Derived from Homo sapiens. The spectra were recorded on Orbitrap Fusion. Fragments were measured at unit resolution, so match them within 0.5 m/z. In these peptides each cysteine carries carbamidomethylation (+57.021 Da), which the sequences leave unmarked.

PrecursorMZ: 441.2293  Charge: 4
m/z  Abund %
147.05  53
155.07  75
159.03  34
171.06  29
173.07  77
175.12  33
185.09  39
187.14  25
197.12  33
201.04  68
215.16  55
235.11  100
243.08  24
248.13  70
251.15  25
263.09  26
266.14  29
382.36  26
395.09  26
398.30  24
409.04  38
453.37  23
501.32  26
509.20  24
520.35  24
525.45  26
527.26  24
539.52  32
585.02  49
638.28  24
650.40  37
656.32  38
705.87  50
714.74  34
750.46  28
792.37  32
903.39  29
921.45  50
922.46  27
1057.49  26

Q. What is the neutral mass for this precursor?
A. 1760.888 Da, calculated as (m/z − 1.00728) × 4.

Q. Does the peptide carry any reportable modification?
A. Yes. Modification(s): a heavy SILAC label on K7, a heavy SILAC label on K9 and a heavy SILAC label on K14.

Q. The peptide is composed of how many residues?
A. The peptide has 14 residues.

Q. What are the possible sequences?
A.
1. YVAEIEK[Label:13C(6)15N(2)]EK[Label:13C(6)15N(2)]EENEK[Label:13C(6)15N(2)] (0.99)

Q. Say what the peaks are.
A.
155.07  y(1)
398.30  y(3)
527.26  y(4)
656.32  y(5)
792.37  y(6)
921.45  y(7)
1057.49  y(8)
650.40  y(10)^2
714.74  y(11)^2
750.46  y(12)^2
263.09  b(2)
266.14  y(2)-18
509.20  y(4)-18
638.28  y(5)-18
903.39  y(7)-18
520.35  y(8)-18^2
235.11  a(2)
922.46  y(7) iso1